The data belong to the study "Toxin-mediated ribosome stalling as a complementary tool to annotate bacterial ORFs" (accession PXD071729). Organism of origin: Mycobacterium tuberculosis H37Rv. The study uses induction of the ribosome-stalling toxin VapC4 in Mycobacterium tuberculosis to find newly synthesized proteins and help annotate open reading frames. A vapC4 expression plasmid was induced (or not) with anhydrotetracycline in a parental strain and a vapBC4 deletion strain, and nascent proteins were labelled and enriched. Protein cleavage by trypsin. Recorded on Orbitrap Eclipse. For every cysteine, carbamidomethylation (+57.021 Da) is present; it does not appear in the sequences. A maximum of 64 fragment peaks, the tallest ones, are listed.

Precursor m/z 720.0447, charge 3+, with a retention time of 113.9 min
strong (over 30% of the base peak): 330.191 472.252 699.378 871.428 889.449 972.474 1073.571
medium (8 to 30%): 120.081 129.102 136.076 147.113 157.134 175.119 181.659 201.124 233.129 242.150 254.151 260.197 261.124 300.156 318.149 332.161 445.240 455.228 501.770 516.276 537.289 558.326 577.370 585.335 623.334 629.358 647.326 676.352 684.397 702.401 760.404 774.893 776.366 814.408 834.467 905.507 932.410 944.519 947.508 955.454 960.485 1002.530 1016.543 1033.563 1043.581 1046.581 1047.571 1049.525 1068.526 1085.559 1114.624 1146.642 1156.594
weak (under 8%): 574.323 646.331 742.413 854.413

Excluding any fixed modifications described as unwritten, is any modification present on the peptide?
No reportable modification.

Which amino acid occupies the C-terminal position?
Arginine (R)

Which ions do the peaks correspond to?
{"y1 +R": 175.119, "y4 +PAE": 472.252, "y5 +L": 585.335, "y6 +N": 699.378, "y7 +D": 814.408, "y8 +G": 871.428, "y9 +T": 972.474, "y10 +L": 1085.559, "y11 +A": 1156.594, "b4": 445.240, "b5 +I": 558.326, "b7 +AM": 760.404, "b8 +E": 889.449, "b9 +L": 1002.530, "b10 +A": 1073.571, "y4-NH3": 455.228, "y9-NH3": 955.454, "y10-NH3": 1068.526, "internal-PY-CO": 233.129, "internal-PY": 261.124, "internal-PYA": 332.161, "internal-PYAIAM": 647.326, "immonium Y": 136.076}

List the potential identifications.
1) IPYAIAMELALTGDNLPAER	99%
Probable co-eluting peptide: M(+15.99)AVEADLADLAVYEALLAHK (3+, m/z 720.37): y1 147.113, b3 318.149, y8 944.519, y9 1043.581, y10 1114.624